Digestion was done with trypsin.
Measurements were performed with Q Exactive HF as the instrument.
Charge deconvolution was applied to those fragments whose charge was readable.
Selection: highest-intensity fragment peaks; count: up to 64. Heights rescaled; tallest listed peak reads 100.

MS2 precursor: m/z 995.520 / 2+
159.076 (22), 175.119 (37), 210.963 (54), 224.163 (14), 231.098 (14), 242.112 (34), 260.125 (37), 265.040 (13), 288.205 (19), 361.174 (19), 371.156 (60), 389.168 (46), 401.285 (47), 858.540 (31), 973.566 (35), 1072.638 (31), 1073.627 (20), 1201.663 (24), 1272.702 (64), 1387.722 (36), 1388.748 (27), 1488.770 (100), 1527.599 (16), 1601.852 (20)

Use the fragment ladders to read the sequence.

Precursor m/z = 995.520, charge = 2+, neutral mass = 1989.025 Da.

The y ions, taken from the C-terminus, build up from water plus a proton (19.018):
y1 175.119: +156.101 = R
y2 288.205: +113.086 = L/I
y3 401.285: +113.080 = L/I
y 858.540: +457.255 = residues left unassigned
y 973.566: +115.026 = D
y 1072.638: +99.072 = V
y 1201.663: +129.025 = E
y 1272.702: +71.039 = A
y 1387.722: +115.020 = D
y 1488.770: +101.048 = T
y 1601.852: +113.082 = L/I
Whole peptide (MH+) minus the last y ion: 388.18 = residues left unassigned

b-ion series, N-terminus onward, starting at 1.007 (a proton):
b2 159.076: +158.069 = a gap consistent with A + S, or G + T
b3 260.125: +101.049 = T
b4 389.168: +129.043 = E

Partial sequence: [gap 158.069]TELTDAEVD[gap 457.255]LLR. Each L may be isoleucine.

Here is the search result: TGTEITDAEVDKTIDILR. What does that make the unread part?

158.069: TG, 158.069 by calculation
457.255: KTID, 457.254 by calculation
The peptide's calculated mass is 1989.027 Da.

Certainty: confident
Identified fragments:
- 159.076: b2
- 175.119: y1
- 231.098: int. TE
- 242.112: b3-H2O
- 260.125: b3
- 288.205: y2
- 371.156: b4-H2O
- 389.168: b4
- 401.285: y3
- 858.540: y7
- 973.566: y8
- 1072.638: y9
- 1201.663: y10
- 1272.702: y11
- 1387.722: y12
- 1488.770: y13
- 1601.852: y14